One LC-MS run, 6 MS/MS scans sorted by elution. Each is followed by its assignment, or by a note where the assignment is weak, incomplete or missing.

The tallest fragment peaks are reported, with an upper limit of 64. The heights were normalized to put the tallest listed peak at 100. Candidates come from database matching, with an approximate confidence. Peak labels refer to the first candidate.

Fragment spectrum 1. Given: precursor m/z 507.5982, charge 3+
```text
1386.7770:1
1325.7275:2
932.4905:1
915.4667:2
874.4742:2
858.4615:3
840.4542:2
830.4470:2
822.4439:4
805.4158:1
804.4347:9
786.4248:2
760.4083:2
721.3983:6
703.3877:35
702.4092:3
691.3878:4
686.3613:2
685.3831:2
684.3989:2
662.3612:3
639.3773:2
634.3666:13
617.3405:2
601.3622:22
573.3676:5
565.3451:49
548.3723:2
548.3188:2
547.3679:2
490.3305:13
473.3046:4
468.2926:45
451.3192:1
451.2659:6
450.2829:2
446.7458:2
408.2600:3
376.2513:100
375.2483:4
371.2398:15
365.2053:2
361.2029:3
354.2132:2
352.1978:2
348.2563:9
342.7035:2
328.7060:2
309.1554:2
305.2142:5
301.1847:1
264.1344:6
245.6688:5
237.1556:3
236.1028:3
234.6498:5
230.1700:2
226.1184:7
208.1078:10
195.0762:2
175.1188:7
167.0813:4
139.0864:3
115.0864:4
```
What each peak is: y(1) +R (175.1188), y(3) +PV (371.2398), y(4) +P (468.2926), y(4)²⁺ (234.6498), y(5) +P (565.3451), b(1) +(tmtpro)-A (376.2513), b(2) +P (473.3046), b(3) +Q (601.3622), b(4) +T (702.4092), y(3)-NH3 (354.2132), y(4)-H2O (450.2829), y(4)-NH3 (451.2659), y(5)-NH3 (548.3188), y(6)-H3PO4 (634.3666), y(7)-H3PO4 (721.3983), y(7)-H3PO4²⁺ (361.2029), y(8)-H3PO4 (822.4439), b(4)-H2O (684.3989), b(4)-NH3 (685.3831), b(6)-H3PO4 (858.4615), a(1) (348.2563), a(3) (573.3676), int. PQ (226.1184), cleaved tag (305.2142)
Interpretation: (tmtpro)-APQTSS(ph)PPPVR (confidence 98%)
Modified residues: a TMTpro tag on the N-terminus and phosphorylation on S6 | Backbone bonds with an ion: 8 of 10 | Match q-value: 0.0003 | Residues the ladder does not order: S5-S6, P9-V10

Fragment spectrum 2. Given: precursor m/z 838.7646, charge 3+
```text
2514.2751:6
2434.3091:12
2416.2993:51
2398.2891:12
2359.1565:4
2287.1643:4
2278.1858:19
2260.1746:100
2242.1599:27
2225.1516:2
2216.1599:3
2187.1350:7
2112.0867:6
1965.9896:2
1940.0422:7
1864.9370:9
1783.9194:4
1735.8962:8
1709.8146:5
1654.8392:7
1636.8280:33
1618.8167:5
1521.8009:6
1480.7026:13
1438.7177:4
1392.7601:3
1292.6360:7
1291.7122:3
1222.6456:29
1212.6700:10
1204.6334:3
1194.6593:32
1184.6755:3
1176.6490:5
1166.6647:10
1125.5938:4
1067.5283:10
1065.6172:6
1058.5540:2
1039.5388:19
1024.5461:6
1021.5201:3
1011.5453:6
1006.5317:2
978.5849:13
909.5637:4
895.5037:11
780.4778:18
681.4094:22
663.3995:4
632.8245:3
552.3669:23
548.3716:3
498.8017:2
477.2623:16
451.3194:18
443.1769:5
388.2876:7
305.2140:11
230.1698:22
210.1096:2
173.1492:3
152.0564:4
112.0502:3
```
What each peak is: y(1) +K(tmtpro) (451.3194), y(2) +T (552.3669), y(3) +E (681.4094), y(4) +V (780.4778), y(5) +D (895.5037), y(6) +E (1024.5461), y(7) +T (1125.5938), y(8) +P (1222.6456), y(10) +SE (1438.7177), b(2) +(tmtpro)-GD (477.2623), b(3) +K(tmtpro) (909.5637), b(6) +S(ph)SE (1292.6360), y(3)-H2O (663.3995), y(6)-H2O (1006.5317), y(8)-H2O (1204.6334), y(12)-H3PO4 (1940.0422), b(4)-H3PO4 (978.5849), b(4)-H2O (1058.5540), b(5)-H3PO4 (1065.6172), b(6)-H3PO4 (1194.6593), b(7)-H3PO4 (1291.7122), b(8)-H3PO4 (1392.7601), b(9)-H3PO4 (1521.8009), b(10)-H3PO4 (1636.8280), b(11)-H3PO4 (1735.8962), b(12)-H3PO4 (1864.9370), b(13)-H3PO4 (1965.9896), parent (2514.2751), int. PTED (443.1769), cleaved tag (305.2140)
Interpretation: (tmtpro)-GDK(tmtpro)S(ph)SEPTEDVETK(tmtpro) (confidence 70%); alternatively (tmtpro)-GDK(tmtpro)SS(ph)EPTEDVETK(tmtpro) (confidence 25%)
The site of the modification is ambiguous.

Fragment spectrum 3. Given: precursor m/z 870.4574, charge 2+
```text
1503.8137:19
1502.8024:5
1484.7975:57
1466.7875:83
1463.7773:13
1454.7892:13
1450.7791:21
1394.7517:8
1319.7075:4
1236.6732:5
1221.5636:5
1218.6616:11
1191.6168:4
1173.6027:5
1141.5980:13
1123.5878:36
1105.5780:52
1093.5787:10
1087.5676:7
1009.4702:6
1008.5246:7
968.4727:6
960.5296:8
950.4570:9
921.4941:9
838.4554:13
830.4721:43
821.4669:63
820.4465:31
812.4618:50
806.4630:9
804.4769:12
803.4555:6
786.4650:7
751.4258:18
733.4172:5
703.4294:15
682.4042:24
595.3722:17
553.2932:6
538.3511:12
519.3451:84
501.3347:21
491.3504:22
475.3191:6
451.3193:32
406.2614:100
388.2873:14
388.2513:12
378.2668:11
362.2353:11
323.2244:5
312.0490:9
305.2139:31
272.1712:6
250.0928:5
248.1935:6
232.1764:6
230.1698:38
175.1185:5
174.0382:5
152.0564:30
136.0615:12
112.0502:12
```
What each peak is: y(1) +K(tmtpro) (451.3193), y(2) +S (538.3511), y(3) +G (595.3722), y(4) +S (682.4042), y(9) (1221.5636), b(1) +(tmtpro)-T (406.2614), b(2) +L (519.3451), b(4) +PS (703.4294), b(5) +T (804.4769), y(5)-H3PO4 (751.4258), y(6)-H3PO4 (838.4554), y(9)-H3PO4 (1123.5878), y(10)-H3PO4 (1236.6732), b(2)-H2O (501.3347), b(5)-H2O (786.4650), b(7)-H3PO4 (960.5296), b(10)-H3PO4 (1191.6168), a(1) (378.2668), a(2) (491.3504), parent-H3PO4²⁺ (821.4669), cleaved tag (305.2139)
Interpretation: (tmtpro)-TLPSTSS(ph)SGSK(tmtpro) (confidence 90%); alternatively (tmtpro)-TLPSTS(ph)SSGSK(tmtpro) (confidence 10%)
The site of the modification is ambiguous.
Modified residues: a TMTpro tag on the N-terminus, phosphorylation on S7 and a TMTpro tag on K11 | Backbone bonds with an ion: 8 of 10 | Residues the ladder does not order: P3-S4, S6-S7

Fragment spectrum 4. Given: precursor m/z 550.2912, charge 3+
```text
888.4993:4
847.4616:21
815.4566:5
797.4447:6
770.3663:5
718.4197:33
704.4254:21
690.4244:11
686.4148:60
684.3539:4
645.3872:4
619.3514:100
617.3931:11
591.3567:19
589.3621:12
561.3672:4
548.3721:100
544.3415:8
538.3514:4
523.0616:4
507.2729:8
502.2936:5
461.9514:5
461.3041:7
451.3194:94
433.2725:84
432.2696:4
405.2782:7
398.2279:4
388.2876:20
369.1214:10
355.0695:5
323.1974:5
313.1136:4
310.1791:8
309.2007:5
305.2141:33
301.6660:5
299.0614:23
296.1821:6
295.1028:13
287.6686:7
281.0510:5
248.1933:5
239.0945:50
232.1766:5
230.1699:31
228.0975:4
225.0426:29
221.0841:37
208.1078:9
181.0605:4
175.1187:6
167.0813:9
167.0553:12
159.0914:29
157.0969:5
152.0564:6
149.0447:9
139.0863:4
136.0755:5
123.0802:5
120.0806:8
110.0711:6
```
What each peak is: y(1) +K(tmtpro) (451.3194), y(2) +P (548.3721), b(1) +(tmtpro)-Q (433.2725), b(2) +W (619.3514), b(3) +V (718.4197), b(4) +E (847.4616), y(3)-H3PO4 (617.3931), y(3)-H3PO4²⁺ (309.2007), y(4)-H3PO4 (704.4254), a(1) (405.2782), a(2) (591.3567), a(3) (690.4244), imm. W (159.0914), cleaved tag (305.2141)
Interpretation: (tmtpro)-QWVESS(ph)PK(tmtpro) (confidence 95%)
Modified residues: a TMTpro tag on the N-terminus, phosphorylation on S6 and a TMTpro tag on K8 | Backbone bonds with an ion: 6 of 7 | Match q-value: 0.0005 | Residues the ladder does not order: S5-S6

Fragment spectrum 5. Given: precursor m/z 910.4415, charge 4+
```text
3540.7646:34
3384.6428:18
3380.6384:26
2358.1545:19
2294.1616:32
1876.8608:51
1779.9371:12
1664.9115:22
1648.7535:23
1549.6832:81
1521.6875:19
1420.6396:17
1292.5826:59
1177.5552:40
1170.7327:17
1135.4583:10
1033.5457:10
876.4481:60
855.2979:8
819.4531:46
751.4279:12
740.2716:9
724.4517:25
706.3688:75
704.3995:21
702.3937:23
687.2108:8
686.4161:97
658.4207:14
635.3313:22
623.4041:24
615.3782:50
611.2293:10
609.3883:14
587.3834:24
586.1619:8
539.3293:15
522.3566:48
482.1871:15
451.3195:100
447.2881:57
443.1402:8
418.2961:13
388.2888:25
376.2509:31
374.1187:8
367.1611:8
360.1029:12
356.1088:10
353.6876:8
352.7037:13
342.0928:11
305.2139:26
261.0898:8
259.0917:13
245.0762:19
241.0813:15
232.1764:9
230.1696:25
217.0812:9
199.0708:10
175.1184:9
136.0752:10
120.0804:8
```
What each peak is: y(1) +K(tmtpro) (451.3195), y(2) +A (522.3566), y(3) +S (609.3883), y(5) +K(tmtpro)E (1170.7327), b(4) (704.3995), b(4)²⁺ (352.7037), b(6) +GD (876.4481), b(8) +WD (1177.5552), b(9) +D (1292.5826), b(10) +Q (1420.6396), b(11) +E (1549.6832), b(12) +V (1648.7535), b(14) +LD (1876.8608), y(8)-H3PO4²⁺ (751.4279), y(9)-H3PO4 (1664.9115), y(10)-H3PO4 (1779.9371), a(11) (1521.6875), imm. F (120.0804), imm. Y (136.0752), cleaved tag (305.2139)
Interpretation: (tmtpro)-GRADGDWDDQEVLDYFS(ph)DK(tmtpro)ESAK(tmtpro) (confidence 99%)
Modified residues: a TMTpro tag on the N-terminus, phosphorylation on S17, a TMTpro tag on K19 and a TMTpro tag on K23 | Backbone bonds with an ion: 12 of 22 | Residues the ladder does not order: G1-D4, G5-D6, W7-D8, L13-D14, Y15-D18, K19-E20

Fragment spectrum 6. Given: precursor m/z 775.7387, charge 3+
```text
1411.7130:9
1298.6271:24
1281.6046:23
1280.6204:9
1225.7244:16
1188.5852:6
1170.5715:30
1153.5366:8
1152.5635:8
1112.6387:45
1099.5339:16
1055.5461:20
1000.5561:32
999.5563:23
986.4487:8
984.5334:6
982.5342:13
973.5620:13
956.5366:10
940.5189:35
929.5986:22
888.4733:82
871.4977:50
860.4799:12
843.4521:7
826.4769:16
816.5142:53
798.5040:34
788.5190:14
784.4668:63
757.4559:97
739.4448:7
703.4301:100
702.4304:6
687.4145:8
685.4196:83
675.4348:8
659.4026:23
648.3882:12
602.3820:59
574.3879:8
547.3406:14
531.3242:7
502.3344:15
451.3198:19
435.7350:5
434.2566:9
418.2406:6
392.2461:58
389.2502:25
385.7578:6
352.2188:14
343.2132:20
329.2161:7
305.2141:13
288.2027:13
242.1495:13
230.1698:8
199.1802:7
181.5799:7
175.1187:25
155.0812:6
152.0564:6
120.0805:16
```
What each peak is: y(1) +R (175.1187), y(2) +L (288.2027), y(3) +T (389.2502), y(4) +L (502.3344), y(7) +PGT (757.4559), b(1) +(tmtpro)-S (392.2461), b(3) +PL (602.3820), b(4) +T (703.4301), b(5) +I (816.5142), b(6) +L (929.5986), y(7)-H2O (739.4448), y(8)-H3PO4 (826.4769), y(9)-H3PO4 (940.5189), y(10)-H3PO4 (1055.5461), y(11)-H3PO4 (1170.5715), y(12)-H3PO4 (1298.6271), y(13)-H3PO4 (1411.7130), b(4)-H2O (685.4196), b(5)-H2O (798.5040), a(3) (574.3879), a(4) (675.4348), a(5) (788.5190), int. PG (155.0812), int. LQ (242.1495), cleaved tag (305.2141)
Interpretation: (tmtpro)-SPLTILQDDNS(ph)PGTLTLR (confidence 99%)
Modified residues: a TMTpro tag on the N-terminus and phosphorylation on S11 | Backbone bonds with an ion: 10 of 17 | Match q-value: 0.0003 | Residues the ladder does not order: P2-L3, Q7-S11, P12-T14

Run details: Species sampled: Mus musculus. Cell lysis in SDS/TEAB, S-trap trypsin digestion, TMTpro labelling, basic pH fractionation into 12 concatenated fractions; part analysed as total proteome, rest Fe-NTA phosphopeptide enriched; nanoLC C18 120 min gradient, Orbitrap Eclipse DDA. Recorded for this sample: material: chondrocytes; extract: phosphopeptide enriched (Fe-NTA); fraction: 02. The protease here was trypsin.